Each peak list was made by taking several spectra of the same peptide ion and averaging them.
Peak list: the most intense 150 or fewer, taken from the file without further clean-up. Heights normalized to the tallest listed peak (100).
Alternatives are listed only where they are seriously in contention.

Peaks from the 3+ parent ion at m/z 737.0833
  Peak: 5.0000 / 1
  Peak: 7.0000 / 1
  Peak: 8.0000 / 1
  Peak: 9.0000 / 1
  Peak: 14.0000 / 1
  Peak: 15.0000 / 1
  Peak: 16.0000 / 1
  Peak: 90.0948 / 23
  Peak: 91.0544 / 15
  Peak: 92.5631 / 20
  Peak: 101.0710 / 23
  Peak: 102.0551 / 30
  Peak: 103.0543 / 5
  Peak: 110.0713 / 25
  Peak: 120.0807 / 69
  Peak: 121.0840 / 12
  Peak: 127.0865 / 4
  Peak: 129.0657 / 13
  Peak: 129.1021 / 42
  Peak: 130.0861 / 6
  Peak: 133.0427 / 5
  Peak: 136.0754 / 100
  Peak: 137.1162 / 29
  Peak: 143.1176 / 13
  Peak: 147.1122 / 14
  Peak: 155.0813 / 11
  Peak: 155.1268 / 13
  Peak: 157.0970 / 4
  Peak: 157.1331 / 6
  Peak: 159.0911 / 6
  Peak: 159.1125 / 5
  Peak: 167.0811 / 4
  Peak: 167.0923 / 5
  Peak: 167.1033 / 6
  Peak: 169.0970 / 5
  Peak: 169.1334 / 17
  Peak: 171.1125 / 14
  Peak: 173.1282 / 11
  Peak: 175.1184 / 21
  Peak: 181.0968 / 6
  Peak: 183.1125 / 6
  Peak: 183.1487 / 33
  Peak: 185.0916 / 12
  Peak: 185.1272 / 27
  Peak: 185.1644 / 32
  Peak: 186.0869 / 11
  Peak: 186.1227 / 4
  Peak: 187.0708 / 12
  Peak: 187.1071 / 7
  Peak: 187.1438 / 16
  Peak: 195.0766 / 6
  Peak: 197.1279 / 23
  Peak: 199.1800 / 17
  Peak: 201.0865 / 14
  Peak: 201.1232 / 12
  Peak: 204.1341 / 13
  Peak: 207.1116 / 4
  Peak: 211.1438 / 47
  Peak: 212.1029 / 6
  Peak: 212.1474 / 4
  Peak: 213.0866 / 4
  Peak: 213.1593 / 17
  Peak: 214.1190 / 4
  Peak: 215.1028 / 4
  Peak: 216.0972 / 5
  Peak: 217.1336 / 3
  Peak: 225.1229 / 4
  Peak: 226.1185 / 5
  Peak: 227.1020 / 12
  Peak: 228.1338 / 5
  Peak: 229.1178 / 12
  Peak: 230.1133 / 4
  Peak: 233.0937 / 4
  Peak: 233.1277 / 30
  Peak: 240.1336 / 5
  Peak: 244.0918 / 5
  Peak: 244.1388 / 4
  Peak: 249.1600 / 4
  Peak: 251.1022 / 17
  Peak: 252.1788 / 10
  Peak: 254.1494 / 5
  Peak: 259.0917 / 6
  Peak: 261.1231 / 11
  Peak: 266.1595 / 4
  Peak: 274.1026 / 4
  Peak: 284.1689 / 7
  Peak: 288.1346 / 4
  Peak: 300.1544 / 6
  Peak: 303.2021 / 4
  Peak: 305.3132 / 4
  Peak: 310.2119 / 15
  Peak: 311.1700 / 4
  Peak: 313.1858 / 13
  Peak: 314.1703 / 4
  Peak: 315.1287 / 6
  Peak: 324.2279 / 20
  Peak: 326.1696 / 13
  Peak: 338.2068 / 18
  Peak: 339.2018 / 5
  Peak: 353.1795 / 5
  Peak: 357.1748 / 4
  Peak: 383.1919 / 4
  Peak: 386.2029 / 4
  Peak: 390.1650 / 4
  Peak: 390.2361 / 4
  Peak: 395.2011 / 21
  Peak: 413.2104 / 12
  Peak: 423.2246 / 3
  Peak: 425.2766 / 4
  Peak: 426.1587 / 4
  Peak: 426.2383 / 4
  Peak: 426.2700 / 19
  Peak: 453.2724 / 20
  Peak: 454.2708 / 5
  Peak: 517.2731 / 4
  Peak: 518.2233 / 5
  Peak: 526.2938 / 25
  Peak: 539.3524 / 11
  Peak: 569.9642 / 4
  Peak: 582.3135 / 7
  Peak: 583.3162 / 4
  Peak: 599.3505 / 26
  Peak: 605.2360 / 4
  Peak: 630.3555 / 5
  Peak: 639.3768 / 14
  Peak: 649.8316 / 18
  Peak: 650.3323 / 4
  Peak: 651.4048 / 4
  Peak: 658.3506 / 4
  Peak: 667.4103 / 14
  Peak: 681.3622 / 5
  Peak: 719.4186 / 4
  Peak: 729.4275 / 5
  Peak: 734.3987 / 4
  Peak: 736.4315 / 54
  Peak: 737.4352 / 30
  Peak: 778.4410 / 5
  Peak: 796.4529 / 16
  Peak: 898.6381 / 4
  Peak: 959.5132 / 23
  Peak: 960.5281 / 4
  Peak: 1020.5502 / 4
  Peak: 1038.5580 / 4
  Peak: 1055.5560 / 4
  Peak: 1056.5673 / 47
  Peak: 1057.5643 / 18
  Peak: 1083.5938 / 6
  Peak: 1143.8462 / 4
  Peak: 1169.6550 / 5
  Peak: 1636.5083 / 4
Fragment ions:
y1: 185.1272
y3: 313.1858
y3^2: 157.0970
y4: 426.2700
y5: 539.3524
y6: 667.4103
y7: 796.4529
y8: 959.5132
y9: 1056.5673
y10: 1169.6550
b2: 213.1593
y2-NH3: 225.1229
y7-H2O: 778.4410
y9-H2O: 1038.5580
b6-H2O: 651.4048
a2: 185.1644
int PYE: 390.1650
int LELP: 453.2724
int PYEQ: 518.2233
imm(Q): 101.0710
imm(E): 102.0551
imm(Y): 136.0754
int LELP M+1: 454.2708
y8 M+1: 960.5281
y9 M+1: 1057.5643
Peptide call: VLLTLEELELPYEQILAGR[Label:13C(6)15N(4)] (near certain)
Mods: a heavy SILAC label on R19
Molecular formula: C95[13C]6H167N19[15N]4O31
Monoisotopic mass: 2208.2281 Da
Intensity explained: 26%
Bonds covered: 10 of 18
From protein: Glutathione S-transferase GstB (gstB, P0ACA7)
Position in protein: 16-34
Protein's organism: Escherichia coli
Order taken from the database: V1-L2, L3-E9, A17-G18

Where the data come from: Taxon: Escherichia coli. Precursor fragmentation: HCD.